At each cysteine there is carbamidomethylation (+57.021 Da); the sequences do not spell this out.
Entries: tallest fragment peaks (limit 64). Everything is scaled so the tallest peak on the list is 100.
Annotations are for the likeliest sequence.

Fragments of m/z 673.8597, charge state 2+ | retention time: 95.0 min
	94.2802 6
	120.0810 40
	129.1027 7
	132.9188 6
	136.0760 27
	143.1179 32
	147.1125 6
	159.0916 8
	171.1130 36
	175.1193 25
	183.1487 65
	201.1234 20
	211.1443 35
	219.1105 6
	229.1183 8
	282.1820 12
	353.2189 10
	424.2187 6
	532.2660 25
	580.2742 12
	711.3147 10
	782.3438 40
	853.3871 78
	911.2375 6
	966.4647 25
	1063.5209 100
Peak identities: 120.0810 = imm F | 143.1179 = a2 | 171.1130 = b2 | 175.1193 = y1 | 183.1487 = int. LP-CO | 211.1443 = int. LP | 282.1820 = int. PLA | 353.2189 = int. PLAA | 532.2660 = y9²⁺ | 580.2742 = y4 | 711.3147 = y5 | 782.3438 = y6 | 853.3871 = y7 | 966.4647 = y8 | 1063.5209 = y9
Call: GILPLAAMFEER [0.99]
Elemental formula: C61H99N15O17S
Precursor mass error: -1.2 ppm
Bond coverage: 8 of 11
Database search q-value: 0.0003

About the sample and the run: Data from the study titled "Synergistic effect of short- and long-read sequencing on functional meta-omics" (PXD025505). Proteins co-extracted from frozen feces (Qiagen AllPrep, APP buffer precipitation); 1 µg run into one SDS gel band, in-gel reduction, alkylation and trypsin digestion; nanoLC-MS/MS with a 120 min gradient on a Q Exactive HF, data-dependent top-10. The sample: organism: human gut metagenome; material: feces; clinical group: healthy; extract: protein fraction from sequential DNA/RNA/protein extraction, in-gel tryptic digest. Proteins were digested with trypsin. Recorded on Q Exactive HF.